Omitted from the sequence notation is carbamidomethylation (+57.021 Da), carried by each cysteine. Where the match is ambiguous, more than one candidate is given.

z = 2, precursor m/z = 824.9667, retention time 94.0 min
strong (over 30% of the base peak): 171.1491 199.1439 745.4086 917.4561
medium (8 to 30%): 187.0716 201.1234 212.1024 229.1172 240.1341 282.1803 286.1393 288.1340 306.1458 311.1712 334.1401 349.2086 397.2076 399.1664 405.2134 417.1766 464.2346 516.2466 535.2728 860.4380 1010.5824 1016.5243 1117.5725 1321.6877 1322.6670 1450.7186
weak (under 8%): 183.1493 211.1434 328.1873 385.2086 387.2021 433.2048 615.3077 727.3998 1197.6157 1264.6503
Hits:
1. ASVAPNVPALAETPALK	0.60
Measured neutral mass: 1647.919 Da
Peaks accounted for:
- 240.1341: b3-18
- 311.1712: b4-18
- 1010.5824: y10
Likely interfering peptide: VVEGFTVGDPLADTTK, charge 2, m/z 824.92; its peaks: b2 199.1439, b3 328.1873, y3 349.2086, b4 385.2086, y4 464.2346, y5 535.2728, y7 745.4086, y8 860.4380, y9 917.4561, y10 1016.5243, y11 1117.5725, y12 1264.6503

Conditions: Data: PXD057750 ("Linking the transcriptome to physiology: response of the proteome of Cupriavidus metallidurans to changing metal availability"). Organism of origin: Cupriavidus metallidurans CH34. Experimental condition: medium: Tris-buffered mineral salt medium with sodium gluconate. The protease used was trypsin. MS/MS on Orbitrap Exploris 480, fragmentation by HCD.